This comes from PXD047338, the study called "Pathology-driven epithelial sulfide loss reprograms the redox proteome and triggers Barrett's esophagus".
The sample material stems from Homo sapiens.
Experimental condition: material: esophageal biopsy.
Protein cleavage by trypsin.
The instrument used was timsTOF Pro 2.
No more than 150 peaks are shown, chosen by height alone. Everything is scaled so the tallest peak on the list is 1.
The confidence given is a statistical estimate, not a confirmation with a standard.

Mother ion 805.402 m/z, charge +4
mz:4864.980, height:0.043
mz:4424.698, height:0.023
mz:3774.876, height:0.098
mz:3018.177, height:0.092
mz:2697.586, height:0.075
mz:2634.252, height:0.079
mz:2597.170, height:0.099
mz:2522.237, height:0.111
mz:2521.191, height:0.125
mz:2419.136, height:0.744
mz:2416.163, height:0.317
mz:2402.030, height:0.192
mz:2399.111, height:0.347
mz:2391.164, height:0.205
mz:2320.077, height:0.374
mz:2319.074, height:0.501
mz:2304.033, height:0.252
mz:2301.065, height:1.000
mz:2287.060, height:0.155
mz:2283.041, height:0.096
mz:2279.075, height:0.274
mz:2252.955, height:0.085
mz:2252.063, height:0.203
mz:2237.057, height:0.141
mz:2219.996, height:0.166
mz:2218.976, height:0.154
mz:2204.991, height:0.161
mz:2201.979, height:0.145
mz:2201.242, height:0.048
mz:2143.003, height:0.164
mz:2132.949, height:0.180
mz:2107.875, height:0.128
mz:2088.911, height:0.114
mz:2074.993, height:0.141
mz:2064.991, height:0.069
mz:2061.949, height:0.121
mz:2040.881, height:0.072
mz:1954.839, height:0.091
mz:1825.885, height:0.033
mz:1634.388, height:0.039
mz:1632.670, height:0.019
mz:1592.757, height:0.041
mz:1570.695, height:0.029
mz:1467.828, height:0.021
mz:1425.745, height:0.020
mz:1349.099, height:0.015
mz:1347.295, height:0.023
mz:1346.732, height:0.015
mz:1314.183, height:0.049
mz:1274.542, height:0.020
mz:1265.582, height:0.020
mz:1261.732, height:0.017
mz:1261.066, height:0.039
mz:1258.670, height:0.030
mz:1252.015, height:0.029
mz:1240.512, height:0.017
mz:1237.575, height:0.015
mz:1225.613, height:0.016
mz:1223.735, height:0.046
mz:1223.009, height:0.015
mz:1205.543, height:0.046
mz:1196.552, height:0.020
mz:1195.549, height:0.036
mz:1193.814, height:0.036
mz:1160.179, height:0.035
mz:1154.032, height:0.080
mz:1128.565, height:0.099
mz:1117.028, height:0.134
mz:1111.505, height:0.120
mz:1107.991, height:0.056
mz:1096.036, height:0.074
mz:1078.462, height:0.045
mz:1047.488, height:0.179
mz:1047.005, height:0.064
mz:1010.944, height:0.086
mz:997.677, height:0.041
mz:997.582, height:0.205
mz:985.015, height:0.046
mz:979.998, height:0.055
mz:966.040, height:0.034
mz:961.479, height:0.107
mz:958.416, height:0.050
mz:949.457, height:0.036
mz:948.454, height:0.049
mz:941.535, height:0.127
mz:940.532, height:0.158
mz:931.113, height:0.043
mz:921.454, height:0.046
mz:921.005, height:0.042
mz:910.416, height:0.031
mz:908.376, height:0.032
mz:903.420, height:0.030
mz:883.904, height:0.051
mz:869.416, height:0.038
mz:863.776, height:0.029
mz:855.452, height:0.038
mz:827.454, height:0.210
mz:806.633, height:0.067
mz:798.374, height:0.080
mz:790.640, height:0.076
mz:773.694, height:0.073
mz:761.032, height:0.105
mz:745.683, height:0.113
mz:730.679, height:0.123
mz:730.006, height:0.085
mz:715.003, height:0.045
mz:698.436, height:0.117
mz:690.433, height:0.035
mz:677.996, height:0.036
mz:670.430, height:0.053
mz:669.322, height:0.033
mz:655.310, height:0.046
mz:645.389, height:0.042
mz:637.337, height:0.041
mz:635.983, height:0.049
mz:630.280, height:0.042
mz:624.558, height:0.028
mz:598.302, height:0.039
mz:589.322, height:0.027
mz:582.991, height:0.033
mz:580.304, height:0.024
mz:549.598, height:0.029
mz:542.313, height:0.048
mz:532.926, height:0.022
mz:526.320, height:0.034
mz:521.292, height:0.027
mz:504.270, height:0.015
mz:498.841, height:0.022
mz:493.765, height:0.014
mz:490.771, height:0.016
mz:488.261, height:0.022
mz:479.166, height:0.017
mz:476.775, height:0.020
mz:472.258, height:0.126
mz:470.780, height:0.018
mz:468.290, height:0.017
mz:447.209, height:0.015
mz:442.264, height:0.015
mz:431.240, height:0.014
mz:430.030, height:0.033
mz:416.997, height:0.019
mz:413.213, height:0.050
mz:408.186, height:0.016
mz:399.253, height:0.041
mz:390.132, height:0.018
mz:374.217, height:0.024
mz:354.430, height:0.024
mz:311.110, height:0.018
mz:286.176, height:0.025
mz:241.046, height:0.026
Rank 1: KPDDGKM(ox)KGLAFIQDPDGYWIEILNPNK (confidence 0.60); alternatively another sequence or form (confidence 0.40)
Fragment assignments: y8 2+ (470.780), y4 (472.258), y7 (827.454), y8 (940.532), y8 13C (941.535), b19 2+ (1047.005), b19-H2O (2074.993), b20 (2279.075), b22 (2521.191), b23 (2634.252)